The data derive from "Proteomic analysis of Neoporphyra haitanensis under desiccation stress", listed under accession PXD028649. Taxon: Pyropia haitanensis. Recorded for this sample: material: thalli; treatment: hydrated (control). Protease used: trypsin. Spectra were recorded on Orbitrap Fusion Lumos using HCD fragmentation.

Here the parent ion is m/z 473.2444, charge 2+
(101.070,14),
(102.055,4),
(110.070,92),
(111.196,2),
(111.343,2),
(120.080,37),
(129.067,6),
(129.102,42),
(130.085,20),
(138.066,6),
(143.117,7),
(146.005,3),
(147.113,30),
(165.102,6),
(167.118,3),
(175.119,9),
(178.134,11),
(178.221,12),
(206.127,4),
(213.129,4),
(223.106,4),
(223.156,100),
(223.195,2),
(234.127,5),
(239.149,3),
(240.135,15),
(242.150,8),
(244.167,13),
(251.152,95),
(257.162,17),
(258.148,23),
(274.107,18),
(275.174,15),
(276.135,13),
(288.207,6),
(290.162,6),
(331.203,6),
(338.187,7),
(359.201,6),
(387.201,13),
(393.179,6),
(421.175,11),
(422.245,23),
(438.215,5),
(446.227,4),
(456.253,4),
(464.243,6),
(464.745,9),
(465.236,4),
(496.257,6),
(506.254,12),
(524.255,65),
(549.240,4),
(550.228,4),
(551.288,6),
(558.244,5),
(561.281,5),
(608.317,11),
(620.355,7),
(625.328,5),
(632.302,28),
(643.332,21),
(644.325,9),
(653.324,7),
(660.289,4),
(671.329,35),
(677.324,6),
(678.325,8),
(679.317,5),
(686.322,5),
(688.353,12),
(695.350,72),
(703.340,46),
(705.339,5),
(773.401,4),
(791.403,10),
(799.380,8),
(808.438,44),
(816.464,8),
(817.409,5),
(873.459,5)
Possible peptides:
1. HLSGEFQK 99%
Modifications: none | Precursor error: +2.8 ppm | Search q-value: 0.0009 | From protein: Uncharacterized protein (I4F81_002868, A0ACC3BQN6) | Protein positions: 105-112 | Order taken from the database: none
Assigned peaks: 147.113 = y1; 275.174 = y2; 422.245 = y3; 551.288 = y4; 608.317 = y5; 695.350 = y6; 808.438 = y7; 251.152 = b2; 338.187 = b3; 524.255 = b5; 671.329 = b6; 799.380 = b7; 129.102 = y1-H2O; 130.085 = y1-NH3; 257.162 = y2-H2O; 258.148 = y2-NH3; 677.324 = y6-H2O; 678.325 = y6-NH3; 791.403 = y7-NH3; 223.156 = a2; 496.257 = a5; 464.243 = p-H2O++; 274.107 = int(SGE); 276.135 = int(FQ); 421.175 = int(SGEF); 102.055 = immonium E; 110.070 = immonium H; 120.080 = immonium F